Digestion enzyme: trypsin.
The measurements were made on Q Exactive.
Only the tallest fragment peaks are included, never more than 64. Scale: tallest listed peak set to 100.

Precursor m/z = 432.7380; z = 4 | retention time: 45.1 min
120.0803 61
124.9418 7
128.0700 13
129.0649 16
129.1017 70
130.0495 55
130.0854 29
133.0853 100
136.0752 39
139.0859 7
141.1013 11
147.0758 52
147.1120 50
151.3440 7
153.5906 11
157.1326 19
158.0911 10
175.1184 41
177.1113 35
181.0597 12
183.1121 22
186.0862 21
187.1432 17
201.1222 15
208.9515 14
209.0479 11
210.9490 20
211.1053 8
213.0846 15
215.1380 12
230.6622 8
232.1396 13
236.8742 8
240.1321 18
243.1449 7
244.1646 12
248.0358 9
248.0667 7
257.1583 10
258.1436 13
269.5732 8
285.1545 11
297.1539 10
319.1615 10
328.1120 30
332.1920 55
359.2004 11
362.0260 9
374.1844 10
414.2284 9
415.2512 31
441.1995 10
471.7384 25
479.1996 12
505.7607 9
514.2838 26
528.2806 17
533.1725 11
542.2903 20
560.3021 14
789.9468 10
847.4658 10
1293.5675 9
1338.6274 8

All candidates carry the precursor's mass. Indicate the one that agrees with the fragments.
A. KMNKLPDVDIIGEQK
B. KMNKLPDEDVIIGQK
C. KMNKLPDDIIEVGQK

Option C: KMNKLPDDIIEVGQK.

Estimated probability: 99%
Fragment assignments:
147.1120  y1
332.1920  y3
560.3021  y5
374.1844  b3
414.2284  b7++
471.7384  b8++
528.2806  b9++
129.1017  y1-H2O
130.0854  y1-NH3
257.1583  y2-H2O
258.1436  y2-NH3
542.2903  y5-H2O